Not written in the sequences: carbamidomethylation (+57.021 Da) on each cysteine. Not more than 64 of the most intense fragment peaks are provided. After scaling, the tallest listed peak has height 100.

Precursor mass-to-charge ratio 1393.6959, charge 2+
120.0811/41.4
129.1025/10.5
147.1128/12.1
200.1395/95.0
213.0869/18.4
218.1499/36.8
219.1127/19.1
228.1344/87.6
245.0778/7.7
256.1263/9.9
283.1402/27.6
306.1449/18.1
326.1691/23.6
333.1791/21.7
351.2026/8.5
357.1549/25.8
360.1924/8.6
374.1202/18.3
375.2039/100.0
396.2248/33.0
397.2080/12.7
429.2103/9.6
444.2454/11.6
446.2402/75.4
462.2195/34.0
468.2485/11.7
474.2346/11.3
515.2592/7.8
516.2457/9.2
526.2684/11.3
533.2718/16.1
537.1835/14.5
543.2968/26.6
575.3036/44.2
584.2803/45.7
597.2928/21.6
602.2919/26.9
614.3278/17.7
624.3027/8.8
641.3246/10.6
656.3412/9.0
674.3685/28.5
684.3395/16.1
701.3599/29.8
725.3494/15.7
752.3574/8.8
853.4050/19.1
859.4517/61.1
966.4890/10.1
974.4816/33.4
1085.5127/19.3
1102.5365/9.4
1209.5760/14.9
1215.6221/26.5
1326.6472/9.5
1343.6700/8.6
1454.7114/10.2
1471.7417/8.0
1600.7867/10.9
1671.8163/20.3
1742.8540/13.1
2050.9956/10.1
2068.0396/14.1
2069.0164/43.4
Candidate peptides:
1. NIFASSVPDLAAEQQLQDGQVIEDAK | confident, 99%
Modified residues: none
Elemental formula: C120H192N32O44
Monoisotopic mass: 2785.3770 Da
Share of listed intensity explained: 69%
Cleavages seen: 19 of 25
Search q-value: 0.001
Order not fixed by the main ion series: N1-I2, S6-L10, G19-Q20
Peak annotations: 120.08 imm F, 129.10 y(1)-H2O, 147.11 y(1), 200.14 a(2), 213.09 internal PD, 218.15 y(2), 219.11 internal FA, 228.13 b(2), 245.08 internal ED, 306.14 internal FAS, 326.17 internal PDL, 333.18 y(3), 375.20 b(3), 397.21 internal PDLA, 429.21 b(4)-NH3, 446.24 b(4), 462.22 y(4), 468.25 internal PDLAA, 515.26 b(5)-H2O, 516.25 b(5)-NH3, 533.27 b(5), 575.30 y(5), 602.29 b(6)-H2O, 674.37 y(6), 701.36 b(7)-H2O, 859.45 y(8), 974.48 y(9), 1085.51 y(10)-NH3, 1102.54 y(10), 1215.62 y(11), 1326.65 y(12)-NH3, 1343.67 y(12), 1454.71 y(13)-NH3, 1471.74 y(13), 1600.79 y(14), 1671.82 y(15), 1742.85 y(16), 2051.00 y(19)-NH3

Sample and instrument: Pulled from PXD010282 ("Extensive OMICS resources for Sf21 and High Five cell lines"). Species in the dataset: Spodoptera frugiperda and Trichoplusia ni. Conditions of this sample: strain: Sf21; material: cells; extract: tryptic peptides, high pH reversed-phase prefractionated; method: MaxQuant Andromeda peak list, HCD FTMS. Digestion: trypsin. The software merged each recognised isotope cluster into one peak at charge 1.